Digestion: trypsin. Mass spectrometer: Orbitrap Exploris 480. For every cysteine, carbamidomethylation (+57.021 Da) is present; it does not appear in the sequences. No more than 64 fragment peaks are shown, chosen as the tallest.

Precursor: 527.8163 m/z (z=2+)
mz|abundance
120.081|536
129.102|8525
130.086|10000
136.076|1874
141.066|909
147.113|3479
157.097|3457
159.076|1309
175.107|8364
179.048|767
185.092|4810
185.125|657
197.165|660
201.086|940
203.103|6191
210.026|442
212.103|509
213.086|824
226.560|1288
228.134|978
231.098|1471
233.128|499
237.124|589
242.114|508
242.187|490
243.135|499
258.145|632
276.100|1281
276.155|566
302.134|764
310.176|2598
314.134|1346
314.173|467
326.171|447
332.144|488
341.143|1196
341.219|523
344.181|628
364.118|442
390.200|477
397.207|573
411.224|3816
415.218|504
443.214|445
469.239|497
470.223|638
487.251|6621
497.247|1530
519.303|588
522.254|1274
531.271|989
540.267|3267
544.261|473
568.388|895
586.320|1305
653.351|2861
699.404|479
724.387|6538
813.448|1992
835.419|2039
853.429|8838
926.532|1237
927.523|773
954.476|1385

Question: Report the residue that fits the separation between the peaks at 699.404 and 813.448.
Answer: The residue matching the gap of 114.044 is asparagine (N), residue mass 114.043.

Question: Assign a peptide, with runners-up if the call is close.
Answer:
* KLNIVPNEK (99%)

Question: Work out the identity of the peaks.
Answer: 129.10: y1-H2O, 130.09: y1-NH3, 147.11: y1, 242.19: b2, 258.15: y2-H2O, 276.16: y2, 341.14: int PNE, 341.22: int LNI, 390.20: y3, 469.24: y4-H2O, 470.22: y4-NH3, 487.25: y4, 519.30: parent-NH3++, 568.39: b5, 586.32: y5, 699.40: y6, 813.45: y7, 926.53: y8

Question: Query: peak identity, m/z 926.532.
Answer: m/z 926.532 is assigned as y8, that is, the last 8 residues (LNIVPNEK), charge 1+.

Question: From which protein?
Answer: Ribokinase (CBS1_02915, A0ABX5QQT3), residues 25 to 33.